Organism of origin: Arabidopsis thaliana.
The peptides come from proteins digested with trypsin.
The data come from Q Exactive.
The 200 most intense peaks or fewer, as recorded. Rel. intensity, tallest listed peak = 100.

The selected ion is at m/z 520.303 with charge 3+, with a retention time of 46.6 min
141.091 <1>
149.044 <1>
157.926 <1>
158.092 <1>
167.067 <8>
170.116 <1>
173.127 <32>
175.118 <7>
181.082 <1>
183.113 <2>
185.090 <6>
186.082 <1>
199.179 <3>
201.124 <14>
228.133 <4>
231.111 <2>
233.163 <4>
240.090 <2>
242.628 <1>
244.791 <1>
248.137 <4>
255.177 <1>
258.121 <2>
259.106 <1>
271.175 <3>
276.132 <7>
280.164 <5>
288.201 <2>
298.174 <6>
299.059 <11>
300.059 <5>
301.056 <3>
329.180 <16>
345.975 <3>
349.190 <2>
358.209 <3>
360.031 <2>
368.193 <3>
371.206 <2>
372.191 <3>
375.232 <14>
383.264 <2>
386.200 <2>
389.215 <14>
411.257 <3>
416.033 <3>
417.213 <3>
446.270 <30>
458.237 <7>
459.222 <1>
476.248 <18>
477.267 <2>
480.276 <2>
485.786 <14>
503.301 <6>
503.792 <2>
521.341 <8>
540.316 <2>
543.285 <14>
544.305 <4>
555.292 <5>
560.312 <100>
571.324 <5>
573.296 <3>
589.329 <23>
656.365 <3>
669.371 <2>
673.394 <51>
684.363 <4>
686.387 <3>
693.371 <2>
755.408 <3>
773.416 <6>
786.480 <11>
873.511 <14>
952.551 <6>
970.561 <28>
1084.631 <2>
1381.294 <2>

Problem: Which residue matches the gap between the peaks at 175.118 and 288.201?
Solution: A gap of 113.083 fits leucine or isoleucine (L/I), residue mass 113.084.

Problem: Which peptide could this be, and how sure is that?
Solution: SLQFLPSIINASLR
Posterior probability: 0.99

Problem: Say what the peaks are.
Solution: 560.31 is y5; 673.39 is y6; 173.13 is a2; 446.27 is y4; 970.56 is y9; 589.33 is b5; 476.25 is b4; 329.18 is b3; 873.51 is y8; 375.23 is y3; 389.22 is int(LQF); 485.79 is y9²⁺; 201.12 is b2; 543.29 is y5-NH3; 786.48 is y7; 276.13 is int(QF); 458.24 is b4-H2O; 175.12 is y1; 773.42 is b7; 952.55 is y9-H2O; 185.09 is int(PS); 298.17 is int(LPS); 571.32 is b5-H2O; 280.16 is int(LPS-H2O); 248.14 is int(QF-CO); 228.13 is int(IN); 656.37 is y6-NH3; 686.39 is b6; 358.21 is y3-NH3; 271.18 is y2-NH3; 755.41 is b7-H2O; 411.26 is int(LPSI); 288.20 is y2; 386.20 is int(INAS); 183.11 is b2-H2O; 477.27 is y9-NH3²⁺; 158.09 is y1-NH3; 459.22 is b4-NH3

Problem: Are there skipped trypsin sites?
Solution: There are none.

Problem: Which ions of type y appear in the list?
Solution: y1, y2, y3, y4, y5, y6, y7, y8 and y9.

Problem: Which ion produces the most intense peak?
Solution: The signal at m/z 560.312 is annotated y5: the last 5 residues (NASLR), charge 1+.